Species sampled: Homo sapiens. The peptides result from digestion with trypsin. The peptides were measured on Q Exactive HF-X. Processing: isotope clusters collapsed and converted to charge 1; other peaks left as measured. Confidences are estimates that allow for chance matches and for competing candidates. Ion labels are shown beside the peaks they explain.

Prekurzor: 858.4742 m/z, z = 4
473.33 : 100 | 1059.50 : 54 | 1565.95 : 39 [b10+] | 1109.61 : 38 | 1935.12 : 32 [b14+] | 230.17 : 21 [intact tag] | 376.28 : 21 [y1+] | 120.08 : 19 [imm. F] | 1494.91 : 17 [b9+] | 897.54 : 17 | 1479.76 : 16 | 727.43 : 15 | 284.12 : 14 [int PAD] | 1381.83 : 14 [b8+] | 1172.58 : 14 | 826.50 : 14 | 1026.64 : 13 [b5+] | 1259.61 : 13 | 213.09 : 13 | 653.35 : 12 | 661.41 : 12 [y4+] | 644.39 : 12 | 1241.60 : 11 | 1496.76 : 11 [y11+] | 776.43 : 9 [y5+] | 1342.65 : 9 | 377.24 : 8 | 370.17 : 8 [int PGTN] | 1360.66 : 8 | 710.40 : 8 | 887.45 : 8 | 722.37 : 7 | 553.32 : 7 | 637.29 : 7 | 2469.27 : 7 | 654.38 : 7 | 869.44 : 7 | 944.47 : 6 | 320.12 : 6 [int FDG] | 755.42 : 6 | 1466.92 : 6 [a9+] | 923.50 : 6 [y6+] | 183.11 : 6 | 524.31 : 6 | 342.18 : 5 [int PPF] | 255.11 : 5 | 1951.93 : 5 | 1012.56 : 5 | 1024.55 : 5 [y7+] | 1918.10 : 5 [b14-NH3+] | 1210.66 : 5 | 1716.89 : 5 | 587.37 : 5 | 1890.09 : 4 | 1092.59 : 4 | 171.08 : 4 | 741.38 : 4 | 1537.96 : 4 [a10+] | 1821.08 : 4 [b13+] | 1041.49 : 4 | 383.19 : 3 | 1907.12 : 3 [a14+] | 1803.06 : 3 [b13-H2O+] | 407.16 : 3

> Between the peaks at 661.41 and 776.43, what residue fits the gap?
The spacing of 115.02 matches aspartate (D), whose residue mass is 115.03.

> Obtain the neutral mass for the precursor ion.
3429.868 Da, found by subtracting 1.00728 from the m/z and multiplying the difference by 4.

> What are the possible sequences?
(tmt)-RK(tmt)PADLQNLAPGTNPPFMTFDGEVK(tmt) (confidence 99%)

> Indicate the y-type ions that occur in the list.
y1, y4, y5, y6, y7 and y11.

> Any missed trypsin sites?
1 in total, after R1.

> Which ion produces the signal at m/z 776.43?
The annotation at m/z 776.43 is y5+, which stands for the last 5 residues (DGEVK), charge 1+.

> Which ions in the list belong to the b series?
b5, b8, b9, b10, b13 and b14.